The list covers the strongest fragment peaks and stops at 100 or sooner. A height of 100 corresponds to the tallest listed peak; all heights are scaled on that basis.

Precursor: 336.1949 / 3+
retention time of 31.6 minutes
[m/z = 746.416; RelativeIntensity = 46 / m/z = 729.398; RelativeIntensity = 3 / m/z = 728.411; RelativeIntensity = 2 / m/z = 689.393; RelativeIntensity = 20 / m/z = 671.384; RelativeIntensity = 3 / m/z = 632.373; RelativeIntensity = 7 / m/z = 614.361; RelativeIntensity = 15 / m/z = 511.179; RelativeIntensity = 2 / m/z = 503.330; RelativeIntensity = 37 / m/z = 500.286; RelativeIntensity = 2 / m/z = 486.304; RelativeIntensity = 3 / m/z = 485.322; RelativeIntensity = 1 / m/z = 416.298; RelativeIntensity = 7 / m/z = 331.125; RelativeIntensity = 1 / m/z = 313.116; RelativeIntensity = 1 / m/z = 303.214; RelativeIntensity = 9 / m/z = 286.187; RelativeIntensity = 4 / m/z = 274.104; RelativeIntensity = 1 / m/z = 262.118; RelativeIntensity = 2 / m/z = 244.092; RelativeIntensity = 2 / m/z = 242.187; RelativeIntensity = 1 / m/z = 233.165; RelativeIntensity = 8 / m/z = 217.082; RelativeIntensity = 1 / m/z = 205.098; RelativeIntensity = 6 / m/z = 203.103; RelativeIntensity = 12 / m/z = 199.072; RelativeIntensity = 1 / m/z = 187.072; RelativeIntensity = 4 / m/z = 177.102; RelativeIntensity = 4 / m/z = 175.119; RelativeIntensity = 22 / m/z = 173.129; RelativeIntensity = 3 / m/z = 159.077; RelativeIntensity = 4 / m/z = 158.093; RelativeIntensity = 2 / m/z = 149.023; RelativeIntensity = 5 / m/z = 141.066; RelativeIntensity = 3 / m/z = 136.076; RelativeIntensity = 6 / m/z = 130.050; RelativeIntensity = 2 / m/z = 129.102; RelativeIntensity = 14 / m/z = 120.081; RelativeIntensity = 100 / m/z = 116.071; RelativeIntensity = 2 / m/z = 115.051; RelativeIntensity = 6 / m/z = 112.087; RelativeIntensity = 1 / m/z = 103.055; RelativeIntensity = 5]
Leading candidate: LFGGESLKR (prob. 0.99)
PTMs: none; Share of listed intensity explained: 85%; Bonds covered: 7 of 8; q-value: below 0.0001; Protein: Protein translocase subunit SecA (secA, A0AAE6M922); Residues: 610-618; Neutral mass: 1005.563 Da; Order not fixed by the main ion series: L1-F2
Peak annotations: 112.087 -> Imm-R-NH3, 115.051 -> internal-GG, 120.081 -> Imm-F, 158.093 -> y1-NH3, 159.077 -> internal-GE-CO, 175.119 -> y1, 177.102 -> internal-FG-CO, 187.072 -> internal-GE, 199.072 -> internal-ES-H2O, 205.098 -> internal-FG, 217.082 -> internal-ES, 233.165 -> a2, 242.187 -> internal-LK, 244.092 -> internal-GGE, 262.118 -> internal-FGG, 274.104 -> internal-GES, 286.187 -> y2-NH3, 303.214 -> y2, 331.125 -> internal-GGES, 416.298 -> y3, 485.322 -> y4-H2O, 486.304 -> y4-NH3, 503.330 -> y4, 614.361 -> y5-H2O, 632.373 -> y5, 671.384 -> y6-H2O, 689.393 -> y6, 728.411 -> y7-H2O, 746.416 -> y7

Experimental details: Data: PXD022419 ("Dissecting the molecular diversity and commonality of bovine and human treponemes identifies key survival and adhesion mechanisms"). Experimental condition: material: cell pellet. The proteins had been digested by trypsin. Run on Q Exactive.